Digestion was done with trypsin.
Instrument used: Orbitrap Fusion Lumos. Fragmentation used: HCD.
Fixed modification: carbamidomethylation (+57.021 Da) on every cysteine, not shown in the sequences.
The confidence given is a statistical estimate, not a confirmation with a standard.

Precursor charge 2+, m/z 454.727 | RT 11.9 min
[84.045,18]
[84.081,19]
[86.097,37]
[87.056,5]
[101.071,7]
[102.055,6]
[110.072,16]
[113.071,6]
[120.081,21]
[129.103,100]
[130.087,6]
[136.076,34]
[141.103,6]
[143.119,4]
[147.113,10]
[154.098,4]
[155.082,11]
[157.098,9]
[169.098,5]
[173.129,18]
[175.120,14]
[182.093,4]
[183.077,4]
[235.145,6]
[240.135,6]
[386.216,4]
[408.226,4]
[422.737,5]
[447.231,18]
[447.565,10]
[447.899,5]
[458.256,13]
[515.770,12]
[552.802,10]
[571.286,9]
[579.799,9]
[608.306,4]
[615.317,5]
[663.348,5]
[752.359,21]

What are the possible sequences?
GVGSAENFK (confident)

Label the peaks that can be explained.
84.045  immonium E-H2O
84.081  immonium K-NH3
87.056  immonium N
102.055  immonium E
120.081  immonium F
129.103  a2+
130.087  y1-NH3+
147.113  y1+
157.098  b2+
408.226  y3+
608.306  y5+
752.359  y7+

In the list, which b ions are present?
b2.

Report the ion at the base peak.
It is a2+ at m/z 129.103: the first 2 residues (GV), charge 1+, minus CO.

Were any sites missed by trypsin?
No missed sites.